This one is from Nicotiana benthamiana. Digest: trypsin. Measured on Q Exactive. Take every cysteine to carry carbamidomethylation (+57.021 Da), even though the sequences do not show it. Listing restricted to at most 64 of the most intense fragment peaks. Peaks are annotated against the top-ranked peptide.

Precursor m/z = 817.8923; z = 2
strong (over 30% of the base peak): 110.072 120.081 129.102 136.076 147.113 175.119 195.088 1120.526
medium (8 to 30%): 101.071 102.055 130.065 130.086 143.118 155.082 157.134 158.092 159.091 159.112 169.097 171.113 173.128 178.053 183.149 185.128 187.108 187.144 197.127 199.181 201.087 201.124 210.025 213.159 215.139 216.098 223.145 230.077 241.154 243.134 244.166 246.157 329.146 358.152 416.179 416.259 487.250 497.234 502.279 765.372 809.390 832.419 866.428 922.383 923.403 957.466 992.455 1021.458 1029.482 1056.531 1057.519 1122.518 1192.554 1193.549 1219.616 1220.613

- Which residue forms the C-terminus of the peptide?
  R = arginine.

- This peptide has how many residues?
  It contains 15 residues.

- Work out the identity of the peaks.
  175.119 y1+ +R, 246.157 y2+ +A, 922.383 y8+, 1021.458 y9+ +V, 1120.526 y10+ +V, 1219.616 y11+ +V, 187.108 b2+ +SV, 416.179 b4+ +ND, 158.092 y1-NH3+, 957.466 y9-CH4SO+, 1056.531 y10-CH4SO+, 765.372 y14-H2O++, 169.097 b2-H2O+, 497.234 b5-H2O+, 159.112 a2+, 809.390 precursor-NH3++, 329.146 internal-VND, 102.055 Imm-E, 1220.613 y11+ 13C

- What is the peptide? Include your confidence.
  SVNDVVVEVM[Oxidation]EGDAR
Certainty: 0.99

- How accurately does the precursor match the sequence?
  Calculated m/z: 817.8882; error: +5.1 ppm.